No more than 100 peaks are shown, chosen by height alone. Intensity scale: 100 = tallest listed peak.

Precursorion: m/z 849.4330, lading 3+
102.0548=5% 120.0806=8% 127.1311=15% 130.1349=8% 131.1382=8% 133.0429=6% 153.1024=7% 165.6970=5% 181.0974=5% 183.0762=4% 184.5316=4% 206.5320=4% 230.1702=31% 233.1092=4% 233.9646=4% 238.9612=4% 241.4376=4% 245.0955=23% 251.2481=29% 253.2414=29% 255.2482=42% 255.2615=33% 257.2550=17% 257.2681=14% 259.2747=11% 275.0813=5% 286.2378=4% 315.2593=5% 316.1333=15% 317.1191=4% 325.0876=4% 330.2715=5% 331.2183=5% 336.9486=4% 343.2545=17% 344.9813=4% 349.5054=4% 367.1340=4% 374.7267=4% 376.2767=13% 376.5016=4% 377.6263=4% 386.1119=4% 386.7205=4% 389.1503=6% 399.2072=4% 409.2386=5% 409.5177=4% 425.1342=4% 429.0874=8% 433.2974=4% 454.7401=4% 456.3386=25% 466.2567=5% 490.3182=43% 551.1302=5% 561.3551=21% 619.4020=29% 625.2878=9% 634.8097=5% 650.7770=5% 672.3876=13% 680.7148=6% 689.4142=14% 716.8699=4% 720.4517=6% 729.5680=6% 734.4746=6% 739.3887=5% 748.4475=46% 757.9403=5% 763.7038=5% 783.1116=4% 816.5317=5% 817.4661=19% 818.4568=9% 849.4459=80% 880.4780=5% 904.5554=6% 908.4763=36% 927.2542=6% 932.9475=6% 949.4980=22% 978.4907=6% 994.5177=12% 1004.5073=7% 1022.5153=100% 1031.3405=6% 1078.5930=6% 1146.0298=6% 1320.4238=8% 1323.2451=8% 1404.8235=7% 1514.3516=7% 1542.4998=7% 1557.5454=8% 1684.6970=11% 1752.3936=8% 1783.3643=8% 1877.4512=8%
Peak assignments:
y1 +K(+229.16)	376.2767
y2 +G	433.2974
y3 +G	490.3182
y4 +A	561.3551
y5 +Q	689.4142
y6 +E	818.4568
y7 +M	949.4980
b1 +(+229.16)-L	343.2545
b2 +L	456.3386
b3 +Y	619.4020
b4 +E	748.4475
b5 +C(+57.02)	908.4763
b6 +N	1022.5153
y5-NH3	672.3876
b6-H2O	1004.5073
a1	315.2593
a4	720.4517
a5	880.4780
a6	994.5177
PM(+15.99)A internal	316.1333
MEQ internal	389.1503
imm. E	102.0548
imm. F	120.0806
imm. C(cam)	133.0429
cleaved tag	230.1702
tag reporter	127.1311
tag reporter	130.1349
tag reporter	131.1382
Call: (+229.16)-LLYEC(+57.02)NPM(+15.99)AFIMEQAGGK(+229.16) (highly likely, 95%); (+229.16)-LLYEC(+57.02)NPMAFIM(+15.99)EQAGGK(+229.16) (less likely, 5%)
PTMs: a TMT 6/10/11-plex tag on the N-terminus, carbamidomethylation on C5, oxidation on M8 and a TMT 6/10/11-plex tag on K18 | Molecular formula: C107[13C]8H182N24[15N]2O32S3 | Precursor mass error: -0.5 ppm | Matched intensity: 46% | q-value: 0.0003 | Precursor neutral mass: 2545.277 Da

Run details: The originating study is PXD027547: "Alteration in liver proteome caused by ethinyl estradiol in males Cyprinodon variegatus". The sample was taken from Cyprinodon variegatus. Recorded for this sample: run type: fraction series; material: liver; sex: male; TMT mix: 5 ethinyl estradiol 100 ng/L pools and 5 solvent control (DMSO) pools; time: 7 days exposure. The digesting enzyme was trypsin. Acquisition instrument: LTQ Orbitrap Elite.